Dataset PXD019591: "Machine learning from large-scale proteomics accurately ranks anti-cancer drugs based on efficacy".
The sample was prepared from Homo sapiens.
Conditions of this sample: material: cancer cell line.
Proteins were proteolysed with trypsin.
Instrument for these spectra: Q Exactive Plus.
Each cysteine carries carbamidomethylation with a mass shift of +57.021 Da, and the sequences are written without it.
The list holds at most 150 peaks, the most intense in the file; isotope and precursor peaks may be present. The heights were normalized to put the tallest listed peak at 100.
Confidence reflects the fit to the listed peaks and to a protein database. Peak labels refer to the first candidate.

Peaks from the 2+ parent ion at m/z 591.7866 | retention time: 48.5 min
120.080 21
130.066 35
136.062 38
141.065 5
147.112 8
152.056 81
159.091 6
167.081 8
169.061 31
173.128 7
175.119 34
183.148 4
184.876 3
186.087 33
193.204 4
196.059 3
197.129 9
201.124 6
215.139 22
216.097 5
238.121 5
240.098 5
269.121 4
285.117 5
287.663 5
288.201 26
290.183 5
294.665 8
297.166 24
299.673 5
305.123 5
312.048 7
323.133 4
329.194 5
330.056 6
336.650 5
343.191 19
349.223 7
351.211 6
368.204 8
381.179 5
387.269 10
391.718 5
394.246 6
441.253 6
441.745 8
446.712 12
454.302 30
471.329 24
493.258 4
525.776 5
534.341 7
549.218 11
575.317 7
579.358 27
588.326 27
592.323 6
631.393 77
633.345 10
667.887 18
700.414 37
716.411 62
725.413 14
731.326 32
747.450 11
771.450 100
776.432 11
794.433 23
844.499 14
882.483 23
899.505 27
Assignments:
175.119  y1+
288.201  y2+
387.269  y3+
534.341  y4+
631.393  y5+
186.087  b2+
700.414  y6-H3PO4+
771.450  y7-H3PO4+
899.505  y8-H3PO4+
169.061  b2-NH3+
120.080  immonium F
First choice: GQQAS[+79.9663]PFVLR (99%)
Modifications: phosphorylation on S5; Calculated mass: 1181.5594 Da; Matched intensity: 34%; Bond coverage: 6 of 9; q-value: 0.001; Protein match: Mediator of RNA polymerase II transcription subunit 18 (MED18, Q9BUE0); Neutral mass: 1181.559 Da; Residues whose order the peaks leave open: G1-Q2, Q3-S5